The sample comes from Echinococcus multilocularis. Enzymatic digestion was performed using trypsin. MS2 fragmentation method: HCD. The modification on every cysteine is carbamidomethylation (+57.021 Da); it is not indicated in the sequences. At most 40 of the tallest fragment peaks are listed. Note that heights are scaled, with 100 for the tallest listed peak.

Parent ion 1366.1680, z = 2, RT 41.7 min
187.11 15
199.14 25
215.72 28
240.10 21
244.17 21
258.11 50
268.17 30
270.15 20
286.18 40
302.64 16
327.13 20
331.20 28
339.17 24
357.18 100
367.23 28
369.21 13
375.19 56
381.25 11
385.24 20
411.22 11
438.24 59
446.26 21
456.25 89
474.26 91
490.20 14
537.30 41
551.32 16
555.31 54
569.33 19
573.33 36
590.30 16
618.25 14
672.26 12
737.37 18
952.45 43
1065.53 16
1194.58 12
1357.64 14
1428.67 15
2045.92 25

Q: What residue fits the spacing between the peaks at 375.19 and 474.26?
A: Gap: 99.07 | Match: valine (V) | Residue mass: 99.07

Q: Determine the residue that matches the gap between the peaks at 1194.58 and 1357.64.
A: The gap amounts to 163.06; the matching residue is tyrosine (Y) at residue mass 163.06.

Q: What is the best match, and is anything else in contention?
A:
1. STSVVVIPDNYQAYEISQFCVSPK (99%)

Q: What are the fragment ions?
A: 187.11 (int(SV)), 199.14 (int(VV)), 244.17 (y2), 258.11 (b3-H2O), 268.17 (int(SVV-H2O)), 286.18 (int(SVV)), 327.13 (int(PDN)), 331.20 (y3), 357.18 (b4-H2O), 375.19 (b4), 385.24 (int(SVVV)), 446.26 (a5), 456.25 (b5-H2O), 474.26 (b5), 490.20 (int(PDNY)), 555.31 (b6-H2O), 573.33 (b6), 590.30 (y5), 618.25 (int(PDNYQ)), 737.37 (y6), 952.45 (y8), 1065.53 (y9), 1194.58 (y10), 1357.64 (y11), 1428.67 (y12), 2045.92 (y17)

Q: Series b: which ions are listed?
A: b4, b5 and b6.

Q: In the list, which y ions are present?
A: y2, y3, y5, y6, y8, y9, y10, y11, y12 and y17.

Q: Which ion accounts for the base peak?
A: The annotation at m/z 357.18 is b4-H2O, which stands for the first 4 residues (STSV), charge 1+ after loss of water.

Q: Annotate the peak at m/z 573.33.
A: That's b6 at m/z 573.33, in other words the first 6 residues (STSVVV), charge 1+.